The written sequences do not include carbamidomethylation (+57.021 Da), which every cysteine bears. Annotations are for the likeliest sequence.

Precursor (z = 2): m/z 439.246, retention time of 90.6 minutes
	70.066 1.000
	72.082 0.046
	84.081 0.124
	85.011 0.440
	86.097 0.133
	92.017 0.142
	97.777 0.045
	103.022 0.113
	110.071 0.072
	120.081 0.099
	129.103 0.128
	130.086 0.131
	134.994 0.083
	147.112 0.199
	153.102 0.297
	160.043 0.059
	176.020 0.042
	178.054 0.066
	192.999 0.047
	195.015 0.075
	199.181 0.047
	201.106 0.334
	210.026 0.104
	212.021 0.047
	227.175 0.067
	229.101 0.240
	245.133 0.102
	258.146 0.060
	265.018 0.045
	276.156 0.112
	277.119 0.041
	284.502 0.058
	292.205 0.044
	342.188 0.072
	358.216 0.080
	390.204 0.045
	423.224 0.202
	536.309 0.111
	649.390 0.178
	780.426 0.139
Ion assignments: {"70.066": "imm P", "84.081": "imm K-NH3", "86.097": "imm L/I", "120.081": "imm F", "129.103": "y1-H2O+", "130.086": "y1-NH3+", "147.112": "y1+", "199.181": "IL-CO internal", "201.106": "a2+", "227.175": "IL internal", "229.101": "b2+", "245.133": "MI internal", "258.146": "y2-H2O+", "276.156": "y2+", "277.119": "FE internal", "342.188": "b3+", "358.216": "MIL internal", "390.204": "LFE internal", "423.224": "y3+", "536.309": "y4+", "649.390": "y5+", "780.426": "y6+"}
Peptide matches:
#1 PMILFEK (prob. 99%)
Calculated mass: 876.4779 Da
Matched intensity: 67%
Bonds covered: 6 of 6
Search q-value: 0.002

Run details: The sample was prepared from Arabidopsis thaliana. Recorded for this sample: material: flowers, immunoprecipitated. Protease for the digest: trypsin. For these measurements the instrument was Q Exactive.